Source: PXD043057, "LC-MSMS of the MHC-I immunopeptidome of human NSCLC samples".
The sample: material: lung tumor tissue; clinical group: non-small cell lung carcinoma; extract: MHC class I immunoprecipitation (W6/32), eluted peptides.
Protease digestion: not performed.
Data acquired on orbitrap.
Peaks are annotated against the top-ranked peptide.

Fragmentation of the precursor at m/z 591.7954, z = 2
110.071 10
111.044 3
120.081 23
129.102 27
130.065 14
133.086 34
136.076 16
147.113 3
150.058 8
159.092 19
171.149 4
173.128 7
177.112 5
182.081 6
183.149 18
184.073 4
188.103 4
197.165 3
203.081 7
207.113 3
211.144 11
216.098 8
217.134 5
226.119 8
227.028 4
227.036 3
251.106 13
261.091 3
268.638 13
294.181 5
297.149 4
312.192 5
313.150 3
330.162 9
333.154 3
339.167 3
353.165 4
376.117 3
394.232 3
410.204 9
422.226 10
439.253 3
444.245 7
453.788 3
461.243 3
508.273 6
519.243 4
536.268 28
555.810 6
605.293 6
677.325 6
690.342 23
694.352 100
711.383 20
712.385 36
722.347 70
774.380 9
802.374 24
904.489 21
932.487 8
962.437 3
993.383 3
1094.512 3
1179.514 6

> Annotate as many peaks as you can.
y1 (150.06); y2 (251.11); y4 (461.24); b3 (422.23); b4 (536.27); b4^2 (268.64); b5 (722.35); b6^2 (410.20); b7 (932.49); b4-NH3 (519.24); b5-NH3^2 (353.17); b6-NH3 (802.37); a3 (394.23); a4 (508.27); a5 (694.35); a7 (904.49); internal PLT-H2O (294.18); internal PLT (312.19); immonium H (110.07); immonium W (159.09)

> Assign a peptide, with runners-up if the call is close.
* RQHNWPLTM: 0.99

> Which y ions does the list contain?
y1, y2 and y4.